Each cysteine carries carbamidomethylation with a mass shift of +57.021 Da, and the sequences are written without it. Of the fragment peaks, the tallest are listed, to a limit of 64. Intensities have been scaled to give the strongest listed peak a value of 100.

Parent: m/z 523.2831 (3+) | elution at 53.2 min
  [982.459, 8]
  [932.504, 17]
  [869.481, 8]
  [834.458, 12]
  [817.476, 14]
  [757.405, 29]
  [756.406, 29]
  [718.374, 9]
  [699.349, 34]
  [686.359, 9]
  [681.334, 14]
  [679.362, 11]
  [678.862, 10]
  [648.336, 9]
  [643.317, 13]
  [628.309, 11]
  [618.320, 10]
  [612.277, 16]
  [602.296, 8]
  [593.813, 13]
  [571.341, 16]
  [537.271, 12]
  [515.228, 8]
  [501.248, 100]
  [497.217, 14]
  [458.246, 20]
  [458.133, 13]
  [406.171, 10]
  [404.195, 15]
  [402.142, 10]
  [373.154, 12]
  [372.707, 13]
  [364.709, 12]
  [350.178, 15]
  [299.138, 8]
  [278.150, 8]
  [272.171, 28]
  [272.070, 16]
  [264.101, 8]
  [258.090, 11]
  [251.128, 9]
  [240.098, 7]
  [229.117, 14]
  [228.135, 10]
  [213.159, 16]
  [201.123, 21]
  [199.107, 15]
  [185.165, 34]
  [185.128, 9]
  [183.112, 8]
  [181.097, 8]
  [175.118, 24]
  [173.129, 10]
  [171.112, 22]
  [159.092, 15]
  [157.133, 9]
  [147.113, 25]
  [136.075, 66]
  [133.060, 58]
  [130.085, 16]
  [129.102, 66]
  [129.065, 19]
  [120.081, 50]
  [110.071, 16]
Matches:
1) LKPCGSILPTPPCK (confidence 0.99)
Chemical formula: C69H118N18O19S2 | Precursor error: +0.8 ppm | Explained intensity: 32% | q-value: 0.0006
Matched peaks: [(147.113, "y1"), (404.195, "y3"), (501.248, "y4"), (251.128, "y4^2"), (602.296, "y5"), (699.349, "y6"), (350.178, "y6^2"), (643.317, "b6"), (756.406, "b7"), (129.102, "y1-18"), (130.085, "y1-17"), (681.334, "y6-18"), (402.142, "int(PCGS)"), (515.228, "int(PCGSI)"), (628.309, "int(PCGSIL)")]

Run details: The proteins had been digested by trypsin. Fragmentation was carried out by HCD, with Q Exactive HF-X as the instrument.